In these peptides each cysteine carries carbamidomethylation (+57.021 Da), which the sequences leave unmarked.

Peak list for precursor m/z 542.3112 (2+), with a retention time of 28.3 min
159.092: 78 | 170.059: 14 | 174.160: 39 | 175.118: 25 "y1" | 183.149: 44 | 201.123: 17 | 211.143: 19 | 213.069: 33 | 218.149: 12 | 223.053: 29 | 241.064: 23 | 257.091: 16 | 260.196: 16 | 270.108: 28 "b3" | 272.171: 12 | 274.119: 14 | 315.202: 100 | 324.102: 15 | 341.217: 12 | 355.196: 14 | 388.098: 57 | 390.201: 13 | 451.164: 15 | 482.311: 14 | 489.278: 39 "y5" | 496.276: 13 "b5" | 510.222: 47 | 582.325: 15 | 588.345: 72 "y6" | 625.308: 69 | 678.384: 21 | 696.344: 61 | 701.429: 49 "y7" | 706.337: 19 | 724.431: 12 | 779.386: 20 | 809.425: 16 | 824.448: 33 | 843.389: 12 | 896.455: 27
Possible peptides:
#1 DGPLLVVASGR, 99%
Error: -0.5 ppm
Share of listed intensity explained: 19%
Order not shown by the fragments: D1-P3, V7-G10

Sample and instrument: Sample: Nicotiana benthamiana. The sample was digested using trypsin. Fragmentation was carried out by HCD, with Q Exactive as the instrument.